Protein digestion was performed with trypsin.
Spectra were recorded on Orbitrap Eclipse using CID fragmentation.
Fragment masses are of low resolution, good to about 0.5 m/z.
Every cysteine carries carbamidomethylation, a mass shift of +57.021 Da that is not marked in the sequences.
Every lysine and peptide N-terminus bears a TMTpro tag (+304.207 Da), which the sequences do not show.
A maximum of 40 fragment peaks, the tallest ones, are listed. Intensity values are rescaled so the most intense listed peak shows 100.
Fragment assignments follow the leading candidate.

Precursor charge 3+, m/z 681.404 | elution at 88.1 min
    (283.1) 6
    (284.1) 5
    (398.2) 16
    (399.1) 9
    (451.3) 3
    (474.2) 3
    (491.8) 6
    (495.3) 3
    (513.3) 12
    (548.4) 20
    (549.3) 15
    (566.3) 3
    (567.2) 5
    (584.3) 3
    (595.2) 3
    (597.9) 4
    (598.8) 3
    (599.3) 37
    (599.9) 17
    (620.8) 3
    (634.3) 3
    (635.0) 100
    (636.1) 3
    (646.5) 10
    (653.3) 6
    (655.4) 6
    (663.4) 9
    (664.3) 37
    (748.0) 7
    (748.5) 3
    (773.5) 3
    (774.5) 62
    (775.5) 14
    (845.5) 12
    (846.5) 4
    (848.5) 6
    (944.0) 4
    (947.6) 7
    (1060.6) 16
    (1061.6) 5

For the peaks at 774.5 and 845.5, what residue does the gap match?
A difference of 71.0 is observed; it matches alanine (A), residue mass 71.0.

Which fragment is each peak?
y1 +K at 451.3 | y2 +P at 548.4 | y4 +PE at 774.5 | y5 +A at 845.5 | y6++ +H at 491.8 | y8++ +VI at 597.9 | y9++ +D at 655.4 | b5 at 848.5 | b6 +V at 947.6 | b6++ at 474.2 | b7 +I at 1060.6 | b8++ +H at 599.3 | b9++ +A at 635.0 | b11++ +PE at 748.0 | y9-H2O++ at 646.5 | y4 isotope at 775.5 | y5 isotope at 846.5 | b7 isotope at 1061.6

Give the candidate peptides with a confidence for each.
ALLMDVIHAPEPK
Assignment confidence: 0.99

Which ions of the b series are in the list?
b5, b6, b7, b8, b9 and b11.

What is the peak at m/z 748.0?
m/z 748.0 is identified as b11++, representing the first 11 residues (ALLMDVIHAPE), charge 2+.

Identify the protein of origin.
non-specific serine/threonine protein kinase (KY5_4862, A0A291QDJ8), residues 275 to 287.

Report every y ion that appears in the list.
y1, y2, y4, y5, y6, y8 and y9.